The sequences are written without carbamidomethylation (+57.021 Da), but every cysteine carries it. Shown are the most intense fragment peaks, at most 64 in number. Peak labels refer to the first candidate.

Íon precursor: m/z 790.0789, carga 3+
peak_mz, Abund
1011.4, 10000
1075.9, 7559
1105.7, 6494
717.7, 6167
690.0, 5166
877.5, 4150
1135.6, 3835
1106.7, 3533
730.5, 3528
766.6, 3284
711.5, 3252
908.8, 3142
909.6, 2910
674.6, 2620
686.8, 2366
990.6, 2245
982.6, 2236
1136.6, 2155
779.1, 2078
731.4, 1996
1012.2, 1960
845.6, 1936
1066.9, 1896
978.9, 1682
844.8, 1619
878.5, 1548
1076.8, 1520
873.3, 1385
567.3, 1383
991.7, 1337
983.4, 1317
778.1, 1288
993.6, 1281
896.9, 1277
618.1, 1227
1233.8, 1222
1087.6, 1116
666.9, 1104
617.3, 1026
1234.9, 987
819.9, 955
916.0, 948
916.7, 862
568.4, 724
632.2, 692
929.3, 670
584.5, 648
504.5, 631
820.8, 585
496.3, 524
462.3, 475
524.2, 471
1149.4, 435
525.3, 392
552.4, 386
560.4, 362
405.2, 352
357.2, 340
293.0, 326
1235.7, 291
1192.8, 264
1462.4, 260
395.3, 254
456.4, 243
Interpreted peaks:
395.3 y3
496.3 y4
567.3 y5
730.5 y6
877.5 y7
990.6 y8
1105.7 y9
1233.8 y10
617.3 y10++
666.9 y11++
844.8 y14++
982.6 y16++
1011.4 y17++
674.6 y17+++
1075.9 y18++
717.7 y18+++
1149.4 y19++
766.6 y19+++
405.2 b4
552.4 b5
1135.6 b10
690.0 b12++
819.9 b14++
1087.6 y9-H2O
908.8 y15++ or b8
731.4 y6 isotope
878.5 y7 isotope
991.7 y8 isotope
1106.7 y9 isotope
1136.6 b10 isotope
1234.9 y10 isotope
Sequence: AFEGFKVEQVKDLFYATFTK
Match confidence: near certain, 99%
Molecular formula: C114H166N24O31
Calculated monoisotopic mass: 2367.2151 Da
Mass error: -0.1 ppm
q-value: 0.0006
Precursor neutral mass: 2367.215 Da
Order taken from the database: V7-Q9, F18-K20

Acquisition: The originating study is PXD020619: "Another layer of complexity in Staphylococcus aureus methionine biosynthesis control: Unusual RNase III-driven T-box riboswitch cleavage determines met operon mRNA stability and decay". Organism of origin: Staphylococcus aureus subsp. aureus str. Newman. Sample conditions: strain: Newman; material: cells; medium: chemically defined medium without methionine; treatment: methionine addition after methionine deprivation; dose: 10 mM methionine. The digesting enzyme was trypsin. Fragments were measured at unit resolution, so match them within 0.5 m/z.